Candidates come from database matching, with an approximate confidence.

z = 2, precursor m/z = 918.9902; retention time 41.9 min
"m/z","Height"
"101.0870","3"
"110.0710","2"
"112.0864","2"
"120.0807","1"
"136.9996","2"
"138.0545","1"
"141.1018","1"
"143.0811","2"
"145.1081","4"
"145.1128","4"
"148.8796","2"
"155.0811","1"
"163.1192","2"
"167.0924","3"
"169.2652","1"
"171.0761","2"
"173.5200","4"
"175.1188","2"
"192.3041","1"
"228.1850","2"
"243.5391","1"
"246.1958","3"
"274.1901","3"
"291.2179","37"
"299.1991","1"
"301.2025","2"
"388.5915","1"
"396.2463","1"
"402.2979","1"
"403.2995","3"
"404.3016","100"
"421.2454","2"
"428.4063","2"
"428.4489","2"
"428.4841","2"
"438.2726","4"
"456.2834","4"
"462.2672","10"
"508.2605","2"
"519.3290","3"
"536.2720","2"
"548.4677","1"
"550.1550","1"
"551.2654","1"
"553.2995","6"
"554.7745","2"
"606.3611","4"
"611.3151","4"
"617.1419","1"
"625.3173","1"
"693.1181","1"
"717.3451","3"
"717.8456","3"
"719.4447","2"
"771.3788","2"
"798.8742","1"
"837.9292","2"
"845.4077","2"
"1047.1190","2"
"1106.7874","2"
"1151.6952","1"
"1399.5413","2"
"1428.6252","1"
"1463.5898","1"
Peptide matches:
* (+144.10)-HRDYETATLSDIK(+144.10) (firm, 99%)
Elemental formula: C74[13C]6H129N21[15N]2O26
Mass error: +2.0 ppm
Source protein: Alpha-actinin-4 (ACTN4, O43707)
Organism: Homo sapiens
Measured neutral mass: 1835.966 Da
Ions assigned:
| m/z | ion |
|---|---|
| 291.22 | y1+ |
| 404.30 | y2+ |
| 519.33 | y3+ |
| 606.36 | y4+ |
| 719.44 | y5+ |
| 438.27 | b2+ |
| 553.30 | b3+ |
| 845.41 | b5+ |
| 717.35 | b11++ |
| 274.19 | y1-NH3+ |
| 421.25 | b2-NH3+ |
| 536.27 | b3-NH3+ |
| 551.27 | b8-NH3++ |
| 110.07 | immonium H |
| 112.09 | immonium R-NH3 |
| 717.85 | b11++ M+1 |

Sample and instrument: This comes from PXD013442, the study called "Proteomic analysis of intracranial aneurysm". The sample was obtained from Homo sapiens. Recorded for this sample: material: brain vessel tissue; groups in itraq mix: control and three intracranial aneurysm subgroups (pooled). Protease used: trypsin. Fragmentation: HCD; instrument: LTQ Orbitrap.